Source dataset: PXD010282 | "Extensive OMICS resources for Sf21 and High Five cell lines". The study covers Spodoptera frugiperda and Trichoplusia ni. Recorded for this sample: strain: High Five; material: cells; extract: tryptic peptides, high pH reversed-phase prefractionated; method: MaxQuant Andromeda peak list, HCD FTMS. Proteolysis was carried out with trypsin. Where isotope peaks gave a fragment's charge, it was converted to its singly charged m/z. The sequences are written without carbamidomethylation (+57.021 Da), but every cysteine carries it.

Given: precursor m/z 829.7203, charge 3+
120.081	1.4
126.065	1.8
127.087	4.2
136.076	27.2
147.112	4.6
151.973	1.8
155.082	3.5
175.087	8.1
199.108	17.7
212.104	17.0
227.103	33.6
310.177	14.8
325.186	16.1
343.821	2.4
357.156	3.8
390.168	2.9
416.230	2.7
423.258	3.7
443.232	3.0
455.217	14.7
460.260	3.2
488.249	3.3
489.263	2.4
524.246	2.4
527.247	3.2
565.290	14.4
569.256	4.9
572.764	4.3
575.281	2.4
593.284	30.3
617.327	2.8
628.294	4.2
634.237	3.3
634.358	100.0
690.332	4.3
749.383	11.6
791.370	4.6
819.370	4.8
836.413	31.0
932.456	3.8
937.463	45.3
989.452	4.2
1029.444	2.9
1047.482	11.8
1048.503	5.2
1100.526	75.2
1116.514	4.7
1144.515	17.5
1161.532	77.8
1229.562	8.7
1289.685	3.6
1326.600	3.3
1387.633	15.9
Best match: GPW[+15.9949]VHPEIDNPEYTSDPNLYK - more likely than not
Ion assignments:
147.112,y1
310.177,y2
423.258,y3
634.358,y5
749.383,y6
836.413,y7
937.463,y8
1100.526,y9
1229.562,y10
1326.600,y11
155.082,b2
357.156,b3
593.284,b5
690.332,b6
819.370,b7
932.456,b8
1047.482,b9
524.246,b9^2+
1161.532,b10
1387.633,b12
617.327,y5-NH3
575.281,b5-H2O
1144.515,b10-NH3
572.764,b10-NH3^2+
127.087,a2
565.290,a5
199.108,int. PE-CO
212.104,int. NP
227.103,int. PE
325.186,int. PNL
390.168,int. PEY
488.249,int. PNLY
569.256,int. PEIDN
136.076,immonium Y